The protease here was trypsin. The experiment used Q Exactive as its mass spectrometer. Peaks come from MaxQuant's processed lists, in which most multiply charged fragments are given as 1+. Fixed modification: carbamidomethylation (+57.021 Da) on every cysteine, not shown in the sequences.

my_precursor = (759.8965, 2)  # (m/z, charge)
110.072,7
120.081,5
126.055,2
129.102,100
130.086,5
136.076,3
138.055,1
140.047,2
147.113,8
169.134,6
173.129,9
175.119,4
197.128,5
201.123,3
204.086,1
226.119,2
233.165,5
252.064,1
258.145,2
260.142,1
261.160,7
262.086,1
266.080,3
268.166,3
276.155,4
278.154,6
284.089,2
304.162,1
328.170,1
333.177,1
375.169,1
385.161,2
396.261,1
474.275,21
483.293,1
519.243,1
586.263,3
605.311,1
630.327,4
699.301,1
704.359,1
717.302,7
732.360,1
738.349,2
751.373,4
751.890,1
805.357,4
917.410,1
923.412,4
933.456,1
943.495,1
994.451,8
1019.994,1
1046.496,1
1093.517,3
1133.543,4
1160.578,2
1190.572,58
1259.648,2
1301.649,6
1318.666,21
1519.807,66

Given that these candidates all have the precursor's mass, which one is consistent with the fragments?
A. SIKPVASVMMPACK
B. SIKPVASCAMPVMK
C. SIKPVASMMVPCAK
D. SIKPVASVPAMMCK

B; SIKPVASCAMPVMK.

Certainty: almost certain
Peak identities: 129.102 y1-H2O, 130.086 y1-NH3, 147.113 y1, 173.129 a2, 201.123 b2, 258.145 internal VAS, 260.142 y2-H2O, 268.166 internal PVA, 278.154 y2, 328.170 internal MPV, 396.261 internal KPVA, 474.275 y4, 586.263 internal PVASCA, 605.311 y5, 751.373 prec-NH3^2+, 923.412 y8, 994.451 y9, 1093.517 y10, 1190.572 y11, 1301.649 y12-NH3, 1318.666 y12